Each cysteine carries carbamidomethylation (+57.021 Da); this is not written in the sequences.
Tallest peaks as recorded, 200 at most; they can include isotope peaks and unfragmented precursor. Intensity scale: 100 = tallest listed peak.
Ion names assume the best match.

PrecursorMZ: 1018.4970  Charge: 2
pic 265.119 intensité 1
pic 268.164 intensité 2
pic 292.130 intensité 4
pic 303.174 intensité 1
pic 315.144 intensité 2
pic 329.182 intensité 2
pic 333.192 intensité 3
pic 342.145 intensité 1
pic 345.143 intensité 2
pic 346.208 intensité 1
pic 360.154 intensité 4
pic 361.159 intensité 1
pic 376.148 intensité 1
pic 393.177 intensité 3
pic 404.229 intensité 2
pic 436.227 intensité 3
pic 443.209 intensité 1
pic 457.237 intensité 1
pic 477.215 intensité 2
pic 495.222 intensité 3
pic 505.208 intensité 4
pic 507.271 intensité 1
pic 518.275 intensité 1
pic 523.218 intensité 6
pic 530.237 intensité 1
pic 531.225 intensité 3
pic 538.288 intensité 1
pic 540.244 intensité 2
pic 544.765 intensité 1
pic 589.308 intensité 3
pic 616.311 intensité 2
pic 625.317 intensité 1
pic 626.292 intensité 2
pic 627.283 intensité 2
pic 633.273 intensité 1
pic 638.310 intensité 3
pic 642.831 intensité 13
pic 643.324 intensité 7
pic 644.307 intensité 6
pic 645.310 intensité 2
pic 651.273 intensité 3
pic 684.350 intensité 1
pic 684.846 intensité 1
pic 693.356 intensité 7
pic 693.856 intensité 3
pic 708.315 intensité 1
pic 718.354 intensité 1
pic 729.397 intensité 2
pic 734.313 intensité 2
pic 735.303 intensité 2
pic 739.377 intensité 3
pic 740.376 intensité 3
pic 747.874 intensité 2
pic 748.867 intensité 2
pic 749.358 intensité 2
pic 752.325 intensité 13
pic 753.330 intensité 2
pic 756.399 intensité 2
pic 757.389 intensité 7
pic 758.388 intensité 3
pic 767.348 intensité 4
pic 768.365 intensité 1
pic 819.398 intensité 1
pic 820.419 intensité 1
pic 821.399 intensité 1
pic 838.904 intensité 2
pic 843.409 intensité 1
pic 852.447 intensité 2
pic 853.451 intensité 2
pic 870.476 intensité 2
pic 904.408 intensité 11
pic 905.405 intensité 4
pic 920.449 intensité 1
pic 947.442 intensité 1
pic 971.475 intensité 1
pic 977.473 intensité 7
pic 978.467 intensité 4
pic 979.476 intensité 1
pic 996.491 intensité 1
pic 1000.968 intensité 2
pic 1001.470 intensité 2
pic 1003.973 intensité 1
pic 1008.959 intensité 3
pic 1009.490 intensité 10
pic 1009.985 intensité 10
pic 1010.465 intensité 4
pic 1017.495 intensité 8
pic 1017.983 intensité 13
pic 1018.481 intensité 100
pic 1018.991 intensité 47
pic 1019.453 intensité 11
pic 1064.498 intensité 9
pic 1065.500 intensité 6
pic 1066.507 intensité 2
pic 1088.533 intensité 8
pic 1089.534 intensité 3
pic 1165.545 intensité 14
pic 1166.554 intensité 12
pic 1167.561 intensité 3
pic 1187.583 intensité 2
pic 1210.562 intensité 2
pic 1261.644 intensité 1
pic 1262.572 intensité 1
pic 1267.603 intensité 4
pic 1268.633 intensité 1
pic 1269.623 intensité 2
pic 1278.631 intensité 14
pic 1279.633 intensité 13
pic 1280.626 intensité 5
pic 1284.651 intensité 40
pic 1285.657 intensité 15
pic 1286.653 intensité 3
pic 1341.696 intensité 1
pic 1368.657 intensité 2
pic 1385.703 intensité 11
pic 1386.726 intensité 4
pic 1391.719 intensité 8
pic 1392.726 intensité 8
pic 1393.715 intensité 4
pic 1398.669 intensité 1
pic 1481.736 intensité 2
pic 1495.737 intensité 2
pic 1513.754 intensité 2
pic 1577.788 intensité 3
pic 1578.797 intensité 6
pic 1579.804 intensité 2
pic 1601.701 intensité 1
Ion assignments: 436.227 (y4) | 507.271 (y5) | 638.310 (y6) | 767.348 (y7) | 904.408 (y8) | 1088.533 (y10) | 544.765 (y10++) | 1187.583 (y11) | 1284.651 (y12) | 642.831 (y12++) | 1385.703 (y13) | 693.356 (y13++) | 1513.754 (y14) | 757.389 (y14++) | 838.904 (y15++) | 360.154 (b3) | 523.218 (b4) | 651.273 (b5) | 752.325 (b6) | 1269.623 (b11) | 1398.669 (b12) | 1267.603 (y12-NH3) | 1368.657 (y13-NH3) | 684.350 (y13-H2O++) | 1495.737 (y14-H2O) | 748.867 (y14-NH3++) | 342.145 (b3-H2O) | 505.208 (b4-H2O) | 633.273 (b5-H2O) | 734.313 (b6-H2O) | 735.303 (b6-NH3) | 495.222 (a4) | 1009.490 (parent-H2O++) | 1018.481 (parent++) | 265.119 (internal-TY) | 268.164 (internal-PVA) | 292.130 (internal-YQ) | 393.177 (internal-TYQ) | 540.244 (internal-FTYQ) | 361.159 (b3 isotope) | 684.846 (y13-H2O++ isotope) | 693.856 (y13++ isotope) | 753.330 (b6 isotope) | 905.405 (y8 isotope) | 1009.985 (parent-H2O++ isotope) | 1018.991 (parent++ isotope) | 1089.534 (y10 isotope) | 1285.657 (y12 isotope) | 1286.653 (y12 2nd isotope)
Proposed peptides: {"[Gln->pyro-Glu]-QFTYQTPVALHEMAGGFR": "probable, 90%"}
Modifications: cyclisation to pyroglutamate on the N-terminus | Formula: C93H134N24O26S | Calculated monoisotopic mass: 2034.9622 Da | Matched intensity: 59%

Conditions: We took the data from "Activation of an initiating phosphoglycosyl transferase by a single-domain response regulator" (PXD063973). Source organism: Myxococcus xanthus DK 1622. Experimental condition: strain: DK1622 background; material: cells. Protein cleavage by trypsin. Tandem mass spectra were obtained on Orbitrap Exploris 480 by means of HCD fragmentation.